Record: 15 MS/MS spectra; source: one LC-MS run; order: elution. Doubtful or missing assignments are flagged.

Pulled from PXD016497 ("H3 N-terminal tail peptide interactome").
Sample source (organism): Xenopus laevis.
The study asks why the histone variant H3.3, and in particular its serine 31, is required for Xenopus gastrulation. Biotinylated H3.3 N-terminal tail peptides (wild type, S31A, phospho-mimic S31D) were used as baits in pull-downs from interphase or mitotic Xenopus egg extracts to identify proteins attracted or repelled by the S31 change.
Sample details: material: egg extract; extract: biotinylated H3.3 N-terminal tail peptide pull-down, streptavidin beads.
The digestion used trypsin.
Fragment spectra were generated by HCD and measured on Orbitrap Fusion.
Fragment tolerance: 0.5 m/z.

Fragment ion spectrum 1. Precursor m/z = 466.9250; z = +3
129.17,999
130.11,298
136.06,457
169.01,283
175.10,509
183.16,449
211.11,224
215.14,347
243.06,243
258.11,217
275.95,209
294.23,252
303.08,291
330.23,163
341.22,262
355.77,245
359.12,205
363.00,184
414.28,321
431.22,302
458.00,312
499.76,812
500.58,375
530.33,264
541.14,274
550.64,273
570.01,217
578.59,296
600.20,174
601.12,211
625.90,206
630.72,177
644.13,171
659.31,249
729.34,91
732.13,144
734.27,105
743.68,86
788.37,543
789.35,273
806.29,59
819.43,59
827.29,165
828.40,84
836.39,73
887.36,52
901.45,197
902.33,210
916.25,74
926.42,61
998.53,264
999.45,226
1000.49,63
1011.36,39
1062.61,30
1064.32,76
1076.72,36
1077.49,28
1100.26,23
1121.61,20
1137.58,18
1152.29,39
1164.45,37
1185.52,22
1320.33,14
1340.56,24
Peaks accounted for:
  175.10 y1
  215.14 a2
  243.06 b2
  303.08 y2
  330.23 y5++
  431.22 y3
  499.76 y8++
  530.33 y4
  550.64 y9++
  570.01 y10-H2O++
  578.59 y10++
  659.31 y5
  788.37 y6
  789.35 y6 iso1
  901.45 y7
  998.53 y8
Suggested sequence: IEGTPLEEVQKR
Match probability: 99%

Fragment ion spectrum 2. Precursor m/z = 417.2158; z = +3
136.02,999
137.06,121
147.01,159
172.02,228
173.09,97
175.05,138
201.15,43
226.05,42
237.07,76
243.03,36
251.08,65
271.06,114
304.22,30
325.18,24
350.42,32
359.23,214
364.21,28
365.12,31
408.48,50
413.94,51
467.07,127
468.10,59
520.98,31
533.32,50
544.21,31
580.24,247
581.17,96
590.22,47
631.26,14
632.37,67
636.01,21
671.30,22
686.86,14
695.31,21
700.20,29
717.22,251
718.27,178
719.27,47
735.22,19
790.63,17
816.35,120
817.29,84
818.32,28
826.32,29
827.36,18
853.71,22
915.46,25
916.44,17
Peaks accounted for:
  136.02 imm(Y)
  175.05 y1
  304.22 y2
  359.23 y5++
  467.07 y3
  533.32 b5
  580.24 y4
  581.17 y4 iso1
  717.22 y5
  816.35 y6
  915.46 y7
  916.44 y7 iso1
Suggested sequence: YGNVVHLYER
Match probability: 99%

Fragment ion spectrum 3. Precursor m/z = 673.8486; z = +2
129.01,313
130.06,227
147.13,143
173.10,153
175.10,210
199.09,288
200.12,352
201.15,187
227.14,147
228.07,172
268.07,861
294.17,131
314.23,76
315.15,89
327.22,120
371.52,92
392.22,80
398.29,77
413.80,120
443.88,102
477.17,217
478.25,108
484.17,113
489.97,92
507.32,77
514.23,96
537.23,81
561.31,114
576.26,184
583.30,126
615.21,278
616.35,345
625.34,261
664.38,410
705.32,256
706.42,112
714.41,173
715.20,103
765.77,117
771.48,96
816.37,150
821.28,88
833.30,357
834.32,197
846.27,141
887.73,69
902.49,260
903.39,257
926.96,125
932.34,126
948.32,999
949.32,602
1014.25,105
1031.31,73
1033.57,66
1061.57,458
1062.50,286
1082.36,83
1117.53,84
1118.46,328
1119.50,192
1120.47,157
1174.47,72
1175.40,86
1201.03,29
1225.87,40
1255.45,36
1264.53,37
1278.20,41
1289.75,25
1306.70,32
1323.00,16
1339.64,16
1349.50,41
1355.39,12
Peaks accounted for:
  173.10 b2
  175.10 y1
  268.07 b3-H2O
  477.17 y4
  514.23 b5
  576.26 y5
  625.34 b6-NH3
  664.38 p-H2O++
  705.32 y6
  706.42 y6 iso1
  771.48 b7
  816.37 y7-NH3
  833.30 y7
  834.32 y7 iso1
  948.32 y8
  949.32 y8 iso1
  1061.57 y9
  1062.50 y9 iso1
  1174.47 y10
Suggested sequence: ATLIDQEVSNTR
Match probability: 99%

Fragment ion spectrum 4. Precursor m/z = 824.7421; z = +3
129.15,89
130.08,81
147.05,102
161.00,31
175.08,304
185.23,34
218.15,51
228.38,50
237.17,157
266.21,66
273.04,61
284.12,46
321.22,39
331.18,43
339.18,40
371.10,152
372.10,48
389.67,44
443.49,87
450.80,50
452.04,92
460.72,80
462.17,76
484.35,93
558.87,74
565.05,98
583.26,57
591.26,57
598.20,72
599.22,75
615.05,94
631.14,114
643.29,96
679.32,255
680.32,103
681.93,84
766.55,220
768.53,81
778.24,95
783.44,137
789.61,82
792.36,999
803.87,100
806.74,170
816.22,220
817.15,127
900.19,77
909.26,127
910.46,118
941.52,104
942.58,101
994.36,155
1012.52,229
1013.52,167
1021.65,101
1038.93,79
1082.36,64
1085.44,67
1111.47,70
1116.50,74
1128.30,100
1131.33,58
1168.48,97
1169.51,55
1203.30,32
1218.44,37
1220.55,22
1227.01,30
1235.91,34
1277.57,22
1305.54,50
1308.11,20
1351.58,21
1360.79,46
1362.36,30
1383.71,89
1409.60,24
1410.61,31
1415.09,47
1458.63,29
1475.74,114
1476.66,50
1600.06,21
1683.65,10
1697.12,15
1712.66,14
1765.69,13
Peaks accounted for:
  129.15 y1-H2O
  147.05 y1
  218.15 y2
  273.04 a2
  284.12 b2-NH3
  331.18 y3
  389.67 y7++
  450.80 b7++
  558.87 b9++
  631.14 b17+++
  679.32 y6
  680.32 y6 iso1
  766.55 b14++
  941.52 y8
  1012.52 y9
  1013.52 y9 iso1
  1111.47 y10
  1116.50 b9
  1128.30 b20++
  1168.48 y11
  1169.51 y11 iso1
Suggested sequence: NWRDKEATDGMGVAYVPNHIAK
Match probability: 99%

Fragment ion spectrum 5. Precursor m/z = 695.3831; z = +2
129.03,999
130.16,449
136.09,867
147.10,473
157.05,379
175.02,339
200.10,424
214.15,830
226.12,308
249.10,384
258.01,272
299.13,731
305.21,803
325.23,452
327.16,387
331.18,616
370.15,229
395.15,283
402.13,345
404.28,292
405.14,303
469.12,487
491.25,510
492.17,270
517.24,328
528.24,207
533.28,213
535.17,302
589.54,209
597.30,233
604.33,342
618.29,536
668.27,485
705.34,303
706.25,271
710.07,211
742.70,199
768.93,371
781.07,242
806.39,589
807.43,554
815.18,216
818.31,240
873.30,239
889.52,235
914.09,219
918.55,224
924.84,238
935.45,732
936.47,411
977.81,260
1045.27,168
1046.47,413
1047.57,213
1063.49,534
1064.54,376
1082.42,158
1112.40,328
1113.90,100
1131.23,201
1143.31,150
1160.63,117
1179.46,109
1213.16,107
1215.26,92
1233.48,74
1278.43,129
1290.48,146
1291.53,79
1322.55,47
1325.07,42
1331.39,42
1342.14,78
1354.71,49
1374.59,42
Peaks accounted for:
  129.03 a2
  147.10 y1
  157.05 b2
  214.15 b3
  299.13 a4
  305.21 y3
  327.16 b4
  404.28 y4
  491.25 y5
  604.33 y6
  705.34 y7
  806.39 y8
  935.45 y9
  936.47 y9 iso1
  1063.49 y10
  1064.54 y10 iso1
  1233.48 y12
Suggested sequence: VGGLQETTLSVTGK
Match probability: 99%

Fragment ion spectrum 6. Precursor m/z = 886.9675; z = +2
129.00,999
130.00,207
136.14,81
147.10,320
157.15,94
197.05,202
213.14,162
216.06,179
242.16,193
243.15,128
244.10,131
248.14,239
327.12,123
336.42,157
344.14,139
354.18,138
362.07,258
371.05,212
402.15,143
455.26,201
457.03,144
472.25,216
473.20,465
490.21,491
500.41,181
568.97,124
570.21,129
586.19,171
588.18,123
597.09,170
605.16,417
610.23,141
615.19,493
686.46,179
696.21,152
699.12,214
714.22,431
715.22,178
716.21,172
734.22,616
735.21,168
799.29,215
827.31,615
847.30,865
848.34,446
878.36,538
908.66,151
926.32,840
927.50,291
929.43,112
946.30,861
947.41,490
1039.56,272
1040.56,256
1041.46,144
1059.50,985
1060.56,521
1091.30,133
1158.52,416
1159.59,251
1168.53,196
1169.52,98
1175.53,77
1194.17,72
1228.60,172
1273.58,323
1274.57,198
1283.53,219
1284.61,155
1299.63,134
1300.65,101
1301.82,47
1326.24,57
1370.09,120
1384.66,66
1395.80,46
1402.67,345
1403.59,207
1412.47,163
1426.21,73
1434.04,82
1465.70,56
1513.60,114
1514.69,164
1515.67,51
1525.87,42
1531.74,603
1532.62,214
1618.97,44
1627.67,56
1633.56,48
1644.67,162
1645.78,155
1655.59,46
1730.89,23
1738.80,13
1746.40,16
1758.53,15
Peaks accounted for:
  129.00 y1-H2O
  147.10 y1
  242.16 b2
  248.14 y2
  344.14 y3-H2O
  354.18 b3-NH3
  362.07 y3
  371.05 b3
  490.21 y4
  588.18 y5-NH3
  597.09 b5-H2O
  605.16 y5
  615.19 b5
  696.21 b6-H2O
  714.22 b6
  715.22 b6 iso1
  734.22 y6
  735.21 y6 iso1
  827.31 b7
  847.30 y7
  848.34 y7 iso1
  926.32 b8
  927.50 b8 iso1
  946.30 y8
  947.41 y8 iso1
  1039.56 b9
  1059.50 y9
  1060.56 y9 iso1
  1158.52 y10
  1159.59 y10 iso1
  1168.53 b10
  1169.52 b10 iso1
  1273.58 y11
  1274.57 y11 iso1
  1283.53 b11
  1284.61 b11 iso1
  1384.66 y12-H2O
  1402.67 y12
  1403.59 y12 iso1
  1513.60 y13-H2O
  1531.74 y13
  1532.62 y13 iso1
  1627.67 y14-NH3
  1644.67 y14
  1645.78 y14 iso1
Suggested sequence: KLEEDVLVLEDQNTK
Match probability: 99%

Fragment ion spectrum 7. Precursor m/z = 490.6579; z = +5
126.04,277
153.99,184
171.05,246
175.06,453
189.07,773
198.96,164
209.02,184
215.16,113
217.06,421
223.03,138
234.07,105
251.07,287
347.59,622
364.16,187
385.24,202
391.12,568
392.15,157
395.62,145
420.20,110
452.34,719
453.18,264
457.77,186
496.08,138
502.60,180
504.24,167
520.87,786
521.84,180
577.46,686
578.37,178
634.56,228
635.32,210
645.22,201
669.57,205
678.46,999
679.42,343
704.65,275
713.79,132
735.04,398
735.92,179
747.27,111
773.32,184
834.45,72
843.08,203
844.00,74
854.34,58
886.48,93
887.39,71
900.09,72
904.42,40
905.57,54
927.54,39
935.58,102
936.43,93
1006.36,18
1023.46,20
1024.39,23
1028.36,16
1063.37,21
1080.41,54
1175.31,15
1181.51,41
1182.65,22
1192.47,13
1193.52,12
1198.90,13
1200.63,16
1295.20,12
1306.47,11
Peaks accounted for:
  175.06 y1
  189.07 a2
  198.96 b2-H2O
  217.06 b2
  452.34 y7++
  520.87 y8++
  577.46 y9++
  669.57 b18+++ or y11-H2O++
  678.46 y11++
  735.04 y12++
  747.27 b7-H2O
  773.32 y6-NH3
  843.08 y14++
  886.48 y7-NH3
  900.09 y15++
  935.58 y16++
  1023.46 y8-NH3
  1181.51 b11
  1182.65 b11 iso1
Suggested sequence: SEILHANSELSDIHIQSMLRR
Match probability: 99%

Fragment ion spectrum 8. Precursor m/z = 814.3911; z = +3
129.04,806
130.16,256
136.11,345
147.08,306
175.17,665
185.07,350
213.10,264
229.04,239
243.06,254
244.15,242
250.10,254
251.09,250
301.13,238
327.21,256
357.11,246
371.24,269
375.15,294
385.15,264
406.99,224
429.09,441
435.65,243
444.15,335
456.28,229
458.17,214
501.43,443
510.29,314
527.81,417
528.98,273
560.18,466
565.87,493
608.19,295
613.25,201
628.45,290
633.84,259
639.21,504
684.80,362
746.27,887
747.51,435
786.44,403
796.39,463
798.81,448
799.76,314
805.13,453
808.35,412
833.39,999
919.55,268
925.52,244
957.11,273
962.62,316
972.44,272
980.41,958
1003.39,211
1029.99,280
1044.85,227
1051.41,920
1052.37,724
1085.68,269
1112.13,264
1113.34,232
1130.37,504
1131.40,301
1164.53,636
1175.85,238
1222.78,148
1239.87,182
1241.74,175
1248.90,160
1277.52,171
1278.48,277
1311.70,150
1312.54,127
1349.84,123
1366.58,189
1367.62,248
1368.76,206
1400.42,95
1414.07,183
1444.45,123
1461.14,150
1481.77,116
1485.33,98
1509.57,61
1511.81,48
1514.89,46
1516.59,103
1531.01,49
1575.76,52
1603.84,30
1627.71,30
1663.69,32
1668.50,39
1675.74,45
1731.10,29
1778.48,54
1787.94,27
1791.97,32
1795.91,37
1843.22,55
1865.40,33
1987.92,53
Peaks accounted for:
  175.17 y1
  301.13 b5++
  357.11 b3
  375.15 y3
  458.17 a4
  560.18 y5
  565.87 b10++
  639.21 b11++
  746.27 y7
  805.13 b14++
  808.35 p-H2O+++
  833.39 y8
  980.41 y9
  1051.41 y10
  1052.37 y10 iso1
  1130.37 b10
  1131.40 b10 iso1
  1164.53 y11
  1277.52 b11
  1311.70 y12
  1312.54 y12 iso1
Suggested sequence: KVEEDDTANQFIAFSGEGQSLR
Match probability: 99%

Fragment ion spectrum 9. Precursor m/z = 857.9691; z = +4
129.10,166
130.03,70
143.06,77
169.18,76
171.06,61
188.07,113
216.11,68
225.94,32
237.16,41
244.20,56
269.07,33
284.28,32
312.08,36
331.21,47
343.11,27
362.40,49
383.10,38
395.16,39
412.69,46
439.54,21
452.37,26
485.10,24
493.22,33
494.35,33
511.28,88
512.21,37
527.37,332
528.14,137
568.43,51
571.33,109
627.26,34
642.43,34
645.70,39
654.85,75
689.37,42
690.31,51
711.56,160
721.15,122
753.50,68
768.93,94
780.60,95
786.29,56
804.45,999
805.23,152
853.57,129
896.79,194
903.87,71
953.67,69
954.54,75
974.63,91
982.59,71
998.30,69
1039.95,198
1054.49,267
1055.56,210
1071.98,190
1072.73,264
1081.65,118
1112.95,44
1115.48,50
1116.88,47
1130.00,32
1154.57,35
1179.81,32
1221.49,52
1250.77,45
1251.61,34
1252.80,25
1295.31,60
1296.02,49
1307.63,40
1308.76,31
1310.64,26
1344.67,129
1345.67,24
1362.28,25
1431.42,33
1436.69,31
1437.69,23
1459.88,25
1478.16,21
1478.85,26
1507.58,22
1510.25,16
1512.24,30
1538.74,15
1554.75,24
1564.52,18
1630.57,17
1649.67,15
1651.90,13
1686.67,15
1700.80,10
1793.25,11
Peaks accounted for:
  129.10 y1-H2O
  188.07 a2
  216.11 b2
  331.21 y3
  527.37 y5
  642.43 y6
  853.57 p-H2O++++
  953.67 y18++
  974.63 y27+++
  1039.95 y29+++
  1054.49 y10
  1055.56 y10 iso1
  1071.98 y30+++
  1072.73 y20-H2O++
  1250.77 y12
  1251.61 y12 iso1
  1307.63 y13
  1308.76 y13 iso1
  1436.69 y14
  1437.69 y14 iso1
Suggested sequence: NTPPVTSLQVTEKQVEIKEGPVPVSEDPVAIK
Match probability: 95%

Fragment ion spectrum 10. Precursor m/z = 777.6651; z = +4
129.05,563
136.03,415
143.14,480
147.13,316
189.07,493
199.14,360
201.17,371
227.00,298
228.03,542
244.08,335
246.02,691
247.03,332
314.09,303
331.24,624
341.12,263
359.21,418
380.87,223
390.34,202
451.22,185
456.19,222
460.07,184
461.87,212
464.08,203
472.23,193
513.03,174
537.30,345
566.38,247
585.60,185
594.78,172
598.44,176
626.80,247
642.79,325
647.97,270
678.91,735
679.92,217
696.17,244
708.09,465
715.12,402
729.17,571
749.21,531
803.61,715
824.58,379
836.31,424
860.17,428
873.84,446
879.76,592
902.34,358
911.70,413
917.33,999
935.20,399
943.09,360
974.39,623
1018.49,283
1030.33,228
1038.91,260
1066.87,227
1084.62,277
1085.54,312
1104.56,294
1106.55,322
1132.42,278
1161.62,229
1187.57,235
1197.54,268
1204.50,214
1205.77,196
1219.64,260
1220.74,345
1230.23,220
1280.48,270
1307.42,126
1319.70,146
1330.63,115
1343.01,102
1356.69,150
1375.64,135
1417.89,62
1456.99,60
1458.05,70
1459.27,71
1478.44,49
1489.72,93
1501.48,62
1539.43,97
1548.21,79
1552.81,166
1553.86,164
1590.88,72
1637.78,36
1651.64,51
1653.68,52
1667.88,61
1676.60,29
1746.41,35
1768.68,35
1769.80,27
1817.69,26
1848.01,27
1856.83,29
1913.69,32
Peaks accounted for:
  129.05 y1-H2O
  136.03 imm(Y)
  147.13 y1
  189.07 b2
  228.03 b3-H2O or y2-H2O
  246.02 b3
  341.12 b4-H2O or y3-H2O
  359.21 y3
  472.23 b5
  678.91 y12++
  803.61 y23+++
  879.76 y25+++
  917.33 y26+++ or b27+++
  1038.91 y19++
  1104.56 y10
  1132.42 y21++
  1204.50 y23++
  1219.64 y11
  1356.69 y12
  1375.64 y26++ or b27++
  1552.81 y14
  1553.86 y14 iso1
Suggested sequence: STGLILDSGSTHTTAIPVHDGYVLQQGIVK
Match probability: 99%

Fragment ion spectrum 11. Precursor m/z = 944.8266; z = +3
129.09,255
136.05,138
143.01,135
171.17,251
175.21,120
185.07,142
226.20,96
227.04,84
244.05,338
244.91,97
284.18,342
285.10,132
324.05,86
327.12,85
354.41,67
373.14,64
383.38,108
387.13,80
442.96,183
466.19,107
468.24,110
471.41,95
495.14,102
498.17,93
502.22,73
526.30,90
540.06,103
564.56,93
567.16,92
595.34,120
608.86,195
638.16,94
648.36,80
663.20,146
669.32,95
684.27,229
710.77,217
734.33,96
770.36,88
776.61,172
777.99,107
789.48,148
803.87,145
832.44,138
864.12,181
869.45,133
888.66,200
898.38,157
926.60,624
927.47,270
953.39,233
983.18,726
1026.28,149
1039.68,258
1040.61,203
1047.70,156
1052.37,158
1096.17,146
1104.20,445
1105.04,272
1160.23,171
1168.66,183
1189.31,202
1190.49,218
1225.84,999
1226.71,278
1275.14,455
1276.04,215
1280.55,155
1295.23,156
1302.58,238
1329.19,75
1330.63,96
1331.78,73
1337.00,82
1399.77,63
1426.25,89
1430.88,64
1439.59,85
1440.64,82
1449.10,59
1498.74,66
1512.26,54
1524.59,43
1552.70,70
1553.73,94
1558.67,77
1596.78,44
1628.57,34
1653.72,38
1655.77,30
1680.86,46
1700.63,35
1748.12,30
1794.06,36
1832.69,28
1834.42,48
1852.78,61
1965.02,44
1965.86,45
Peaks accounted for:
  136.05 imm(Y)
  171.17 b2
  175.21 y1
  284.18 b3
  466.19 y4
  595.34 y5
  898.38 y15++
  926.60 y16++
  953.39 y8
  983.18 y17++
  1039.68 y18++
  1052.37 y9
  1104.20 y19++
  1168.66 y20++
  1225.84 y21++
  1275.14 y22++
  1280.55 b12
  1302.58 y11
  1439.59 y12
  1440.64 y12 iso1
  1552.70 y13
  1680.86 y14
  1965.02 y17
  1965.86 y17 iso1
Suggested sequence: GILVNEEILGNQIHLHVTQEEYGAR
Match probability: 99%

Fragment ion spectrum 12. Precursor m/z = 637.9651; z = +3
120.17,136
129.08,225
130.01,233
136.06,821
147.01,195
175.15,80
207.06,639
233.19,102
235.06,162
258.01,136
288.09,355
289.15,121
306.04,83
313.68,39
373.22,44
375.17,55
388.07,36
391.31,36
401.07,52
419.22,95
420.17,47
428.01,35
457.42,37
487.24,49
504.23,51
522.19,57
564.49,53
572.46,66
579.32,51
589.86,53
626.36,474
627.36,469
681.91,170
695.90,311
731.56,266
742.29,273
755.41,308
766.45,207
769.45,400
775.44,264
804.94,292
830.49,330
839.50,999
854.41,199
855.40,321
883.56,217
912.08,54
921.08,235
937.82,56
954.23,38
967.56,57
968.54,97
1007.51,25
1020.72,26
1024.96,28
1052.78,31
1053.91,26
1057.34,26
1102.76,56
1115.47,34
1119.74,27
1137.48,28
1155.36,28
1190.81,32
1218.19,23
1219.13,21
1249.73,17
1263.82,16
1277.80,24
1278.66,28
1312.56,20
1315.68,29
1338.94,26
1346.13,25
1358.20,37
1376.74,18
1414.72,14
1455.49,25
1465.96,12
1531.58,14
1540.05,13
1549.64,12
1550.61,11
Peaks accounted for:
  129.08 y1-H2O
  130.01 y1-NH3 or b2++
  147.01 y1
  258.01 b2 or b4++
  388.07 b6++
  731.56 b13++
  766.45 b14-H2O++
  775.44 b14++ or b6
  839.50 b15++
  883.56 b16++
  1137.48 y11
  1549.64 b14
  1550.61 b14 iso1
Suggested sequence: TRQEMEDVCGLTVSESK
Match probability: 35%

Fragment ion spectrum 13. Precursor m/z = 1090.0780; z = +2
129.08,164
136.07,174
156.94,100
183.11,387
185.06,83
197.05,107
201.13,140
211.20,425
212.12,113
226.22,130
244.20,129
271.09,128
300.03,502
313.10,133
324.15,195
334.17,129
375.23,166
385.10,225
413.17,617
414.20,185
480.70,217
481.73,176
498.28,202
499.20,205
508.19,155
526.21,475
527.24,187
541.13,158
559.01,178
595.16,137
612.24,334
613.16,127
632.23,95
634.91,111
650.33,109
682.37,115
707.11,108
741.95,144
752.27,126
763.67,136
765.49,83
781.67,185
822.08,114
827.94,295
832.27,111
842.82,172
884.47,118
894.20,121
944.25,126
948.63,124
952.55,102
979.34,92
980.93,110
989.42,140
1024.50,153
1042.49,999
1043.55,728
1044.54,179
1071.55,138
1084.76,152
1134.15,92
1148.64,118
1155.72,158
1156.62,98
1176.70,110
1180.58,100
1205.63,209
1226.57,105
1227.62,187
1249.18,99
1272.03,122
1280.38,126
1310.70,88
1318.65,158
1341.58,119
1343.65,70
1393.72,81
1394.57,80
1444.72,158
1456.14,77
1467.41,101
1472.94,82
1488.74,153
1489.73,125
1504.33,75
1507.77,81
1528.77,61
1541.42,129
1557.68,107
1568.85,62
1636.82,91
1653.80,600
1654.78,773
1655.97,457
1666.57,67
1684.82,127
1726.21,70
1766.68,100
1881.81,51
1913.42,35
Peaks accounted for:
  129.08 y1-H2O
  185.06 b2-H2O
  300.03 b3
  375.23 y3
  385.10 a4
  413.17 b4
  414.20 b4 iso1
  498.28 a5
  508.19 b5-H2O
  526.21 b5
  632.23 y6
  832.27 y8
  1024.50 b10 or y10-H2O
  1042.49 y10
  1043.55 y10 iso1
  1155.72 y11
  1156.62 y11 iso1
  1226.57 y12
  1341.58 y13
  1636.82 y16-NH3
  1653.80 y16
Suggested sequence: SDPILPNTDAIPLAESAVLDK
Match probability: 99%

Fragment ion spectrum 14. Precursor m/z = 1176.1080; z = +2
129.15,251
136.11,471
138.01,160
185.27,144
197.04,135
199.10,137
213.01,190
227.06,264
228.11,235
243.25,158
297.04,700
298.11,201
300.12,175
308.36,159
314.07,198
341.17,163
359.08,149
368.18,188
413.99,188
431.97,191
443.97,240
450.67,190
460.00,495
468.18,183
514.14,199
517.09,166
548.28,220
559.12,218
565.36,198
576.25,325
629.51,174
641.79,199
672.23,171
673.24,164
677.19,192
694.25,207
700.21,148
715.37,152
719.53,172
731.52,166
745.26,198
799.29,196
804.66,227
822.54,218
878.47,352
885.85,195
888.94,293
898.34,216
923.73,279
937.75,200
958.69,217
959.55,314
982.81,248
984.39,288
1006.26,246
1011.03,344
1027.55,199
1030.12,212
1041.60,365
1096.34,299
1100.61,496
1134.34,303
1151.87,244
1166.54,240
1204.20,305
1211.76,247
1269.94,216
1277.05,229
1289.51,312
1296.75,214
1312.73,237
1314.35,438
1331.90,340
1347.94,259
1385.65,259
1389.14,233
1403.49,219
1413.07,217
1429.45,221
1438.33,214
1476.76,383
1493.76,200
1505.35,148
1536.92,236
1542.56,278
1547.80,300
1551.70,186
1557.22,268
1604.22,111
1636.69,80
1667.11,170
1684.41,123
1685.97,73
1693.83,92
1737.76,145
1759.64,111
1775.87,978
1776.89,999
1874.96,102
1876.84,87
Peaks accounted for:
  136.11 imm(Y)
  297.04 b3-NH3
  314.07 b3
  548.28 a5 or y5-NH3
  559.12 b5-NH3
  565.36 y5
  576.25 b5
  673.24 b6
  878.47 y8
  959.55 y9-H2O
  1476.76 y13
  1547.80 y14
  1775.87 y16
  1776.89 y16 iso1
  1874.96 y17
Suggested sequence: QGQYVPMAIEEQVTVIYAGVR
Match probability: 90%

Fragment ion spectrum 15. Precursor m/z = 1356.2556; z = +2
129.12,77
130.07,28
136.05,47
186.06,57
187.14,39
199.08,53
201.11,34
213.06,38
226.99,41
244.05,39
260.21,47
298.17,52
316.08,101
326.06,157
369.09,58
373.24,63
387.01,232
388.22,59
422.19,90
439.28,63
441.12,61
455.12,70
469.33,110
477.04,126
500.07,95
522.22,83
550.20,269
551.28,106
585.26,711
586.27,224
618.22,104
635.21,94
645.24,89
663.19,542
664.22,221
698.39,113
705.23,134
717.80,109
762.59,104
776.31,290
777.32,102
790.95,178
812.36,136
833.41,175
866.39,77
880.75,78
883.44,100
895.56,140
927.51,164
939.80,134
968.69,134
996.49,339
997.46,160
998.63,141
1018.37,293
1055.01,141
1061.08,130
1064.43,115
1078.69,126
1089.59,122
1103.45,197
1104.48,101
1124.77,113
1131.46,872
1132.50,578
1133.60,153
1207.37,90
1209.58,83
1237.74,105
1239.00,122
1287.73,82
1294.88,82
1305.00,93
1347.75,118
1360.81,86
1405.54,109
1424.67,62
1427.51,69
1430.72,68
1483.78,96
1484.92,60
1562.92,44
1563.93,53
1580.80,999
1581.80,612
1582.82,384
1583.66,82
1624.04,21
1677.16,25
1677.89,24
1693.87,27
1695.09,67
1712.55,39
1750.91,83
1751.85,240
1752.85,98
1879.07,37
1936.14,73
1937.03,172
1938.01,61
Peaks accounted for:
  129.12 y1-H2O
  136.05 imm(Y)
  260.21 y2
  316.08 b3
  369.09 b4-H2O
  373.24 y3
  387.01 b4
  522.22 a5
  550.20 b5
  551.28 b5 iso1
  585.26 y5
  586.27 y5 iso1
  635.21 a6
  645.24 b6-H2O
  663.19 b6
  664.22 b6 iso1
  698.39 y6
  776.31 b7
  777.32 b7 iso1
  790.95 y14++
  812.36 y7
  833.41 b8
  968.69 y18++
  1018.37 b10
  1103.45 a11
  1131.46 b11
  1132.50 b11 iso1
  1287.73 y11
  1424.67 b14
  1483.78 y13
  1484.92 y13 iso1
  1562.92 y14-H2O
  1563.93 y14-NH3
  1580.80 y14
  1581.80 y14 iso1
  1693.87 y15
  1750.91 y16
  1879.07 y17
  1936.14 y18
Suggested sequence: ADEAYLIGKGLPPVQAYLNIPDIIK
Match probability: 99%